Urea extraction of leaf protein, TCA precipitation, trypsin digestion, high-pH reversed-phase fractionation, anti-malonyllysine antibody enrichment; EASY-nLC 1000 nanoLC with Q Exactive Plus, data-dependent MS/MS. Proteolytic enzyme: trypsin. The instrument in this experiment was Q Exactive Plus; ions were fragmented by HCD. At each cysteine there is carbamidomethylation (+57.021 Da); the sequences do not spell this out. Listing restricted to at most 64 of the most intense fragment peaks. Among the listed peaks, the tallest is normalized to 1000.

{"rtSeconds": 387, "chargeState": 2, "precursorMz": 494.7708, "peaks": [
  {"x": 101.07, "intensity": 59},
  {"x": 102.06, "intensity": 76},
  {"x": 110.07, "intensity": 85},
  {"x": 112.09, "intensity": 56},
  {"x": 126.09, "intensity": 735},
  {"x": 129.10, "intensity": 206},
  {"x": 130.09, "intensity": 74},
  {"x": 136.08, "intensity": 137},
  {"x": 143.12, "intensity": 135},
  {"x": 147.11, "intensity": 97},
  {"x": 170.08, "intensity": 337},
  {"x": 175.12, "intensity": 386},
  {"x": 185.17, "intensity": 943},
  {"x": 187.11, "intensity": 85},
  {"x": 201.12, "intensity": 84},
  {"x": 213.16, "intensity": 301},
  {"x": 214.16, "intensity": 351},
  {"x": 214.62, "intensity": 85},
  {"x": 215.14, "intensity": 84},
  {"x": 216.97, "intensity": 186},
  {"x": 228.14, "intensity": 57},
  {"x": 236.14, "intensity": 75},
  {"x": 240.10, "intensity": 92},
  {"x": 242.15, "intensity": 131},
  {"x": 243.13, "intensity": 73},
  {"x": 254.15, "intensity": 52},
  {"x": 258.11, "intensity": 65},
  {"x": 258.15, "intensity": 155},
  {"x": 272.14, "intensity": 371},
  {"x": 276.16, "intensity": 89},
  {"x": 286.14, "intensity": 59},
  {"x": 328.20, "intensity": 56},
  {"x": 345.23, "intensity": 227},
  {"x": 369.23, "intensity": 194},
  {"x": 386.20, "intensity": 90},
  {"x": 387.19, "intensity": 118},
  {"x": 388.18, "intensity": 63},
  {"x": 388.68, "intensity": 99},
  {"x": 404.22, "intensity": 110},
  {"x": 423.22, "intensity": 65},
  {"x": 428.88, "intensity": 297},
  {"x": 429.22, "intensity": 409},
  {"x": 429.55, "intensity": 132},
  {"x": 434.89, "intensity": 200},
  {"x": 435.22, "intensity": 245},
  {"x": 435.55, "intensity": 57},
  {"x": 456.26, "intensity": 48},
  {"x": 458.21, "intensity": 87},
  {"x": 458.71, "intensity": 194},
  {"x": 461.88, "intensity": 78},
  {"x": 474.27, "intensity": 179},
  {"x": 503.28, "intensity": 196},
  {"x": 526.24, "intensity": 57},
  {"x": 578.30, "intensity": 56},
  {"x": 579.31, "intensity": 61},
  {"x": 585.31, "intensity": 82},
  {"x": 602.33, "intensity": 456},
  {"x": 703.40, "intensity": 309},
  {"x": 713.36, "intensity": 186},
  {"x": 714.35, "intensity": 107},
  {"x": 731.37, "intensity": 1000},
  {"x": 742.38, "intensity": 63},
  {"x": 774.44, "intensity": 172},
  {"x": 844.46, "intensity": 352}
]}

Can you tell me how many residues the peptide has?
It has 8 residues.

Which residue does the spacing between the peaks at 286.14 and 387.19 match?
Delta = 101.05; match: threonine (T) (residue mass 101.05).

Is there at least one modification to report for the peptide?
Modified: yes (malonylation on K1).

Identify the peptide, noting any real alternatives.
K[Malonyl]ATVVQEK
Chance of being right: 0.99
Alternatives: -

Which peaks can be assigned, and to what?
y6+ 703.40
y1-H2O+ 129.10
y4+ 503.28
y7+ 774.44
a2+ 258.15
b3+ 387.19
y3+ 404.22
y1+ 147.11
y3-H2O+ 386.20
y2+ 276.16
a1+ 187.11
E immonium 102.06
y1-NH3+ 130.09
Q immonium 101.07
b2+ 286.14

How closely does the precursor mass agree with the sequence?
Theoretical m/z = 494.7691, thus error = +3.4 ppm.

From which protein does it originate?
Polyadenylate-binding protein RBP45 (RBP45_1, A0A3L6F038), residues 292 to 299 (shared; other genes: 1).